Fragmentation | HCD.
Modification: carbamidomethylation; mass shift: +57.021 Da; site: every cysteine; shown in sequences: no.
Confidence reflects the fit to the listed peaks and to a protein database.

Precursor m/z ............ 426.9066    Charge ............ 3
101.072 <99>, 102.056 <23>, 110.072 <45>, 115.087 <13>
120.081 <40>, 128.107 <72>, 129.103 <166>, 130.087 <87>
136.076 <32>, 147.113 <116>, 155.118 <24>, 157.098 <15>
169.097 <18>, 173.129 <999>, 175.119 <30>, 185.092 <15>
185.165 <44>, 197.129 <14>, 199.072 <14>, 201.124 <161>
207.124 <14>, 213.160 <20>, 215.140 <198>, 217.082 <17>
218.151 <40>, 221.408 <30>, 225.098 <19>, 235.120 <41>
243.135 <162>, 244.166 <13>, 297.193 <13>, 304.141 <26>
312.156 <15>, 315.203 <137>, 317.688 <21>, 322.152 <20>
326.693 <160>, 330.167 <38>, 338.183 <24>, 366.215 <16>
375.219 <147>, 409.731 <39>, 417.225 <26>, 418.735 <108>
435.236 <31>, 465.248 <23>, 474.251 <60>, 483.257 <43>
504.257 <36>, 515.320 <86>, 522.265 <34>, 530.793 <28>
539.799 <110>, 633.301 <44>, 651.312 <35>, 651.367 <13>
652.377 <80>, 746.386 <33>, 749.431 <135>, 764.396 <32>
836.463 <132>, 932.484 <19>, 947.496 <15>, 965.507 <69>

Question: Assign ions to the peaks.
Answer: 147.113 = y1 +K, 218.151 = y2 +A, 315.203 = y3 +P, 515.320 = y5 +SL, 652.377 = y6 +H, 326.693 = y6++, 749.431 = y7 +P, 375.219 = y7++, 836.463 = y8 +S, 418.735 = y8++, 965.507 = y9 +E, 483.257 = y9++, 539.799 = y10++ +L, 201.124 = b2 +TV, 764.396 = b7, 129.103 = y1-H2O, 130.087 = y1-NH3, 297.193 = y3-H2O, 317.688 = y6-H2O++, 366.215 = y7-H2O++, 409.731 = y8-H2O++, 947.496 = y9-H2O, 474.251 = y9-H2O++, 530.793 = y10-H2O++, 746.386 = b7-H2O, 173.129 = a2, 157.098 = SP-CO internal, 169.097 = PA internal, 185.092 = SP internal, 185.165 = VL-CO internal, 199.072 = ES-H2O internal, 207.124 = PH-CO internal, 213.160 = VL internal, 215.140 = LE-CO internal, 217.082 = ES internal, 225.098 = HS internal, 235.120 = PH internal, 243.135 = LE internal, 304.141 = SPH-H2O internal, 312.156 = LES-H2O internal, 322.152 = SPH internal, 330.167 = LES internal, 338.183 = HSL internal, 435.236 = PHSL internal, 102.056 = Imm-E, 110.072 = Imm-H

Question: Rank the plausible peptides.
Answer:
1) TVLESPHSLPAK	99%

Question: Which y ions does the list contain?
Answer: y1, y2, y3, y5, y6, y7, y8, y9 and y10.

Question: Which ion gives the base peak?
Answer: m/z 173.129 is due to a2, that is, the first 2 residues (TV), charge 1+, minus CO.

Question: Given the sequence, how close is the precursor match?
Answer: theoretical_mz=426.9066; error=0.0 ppm.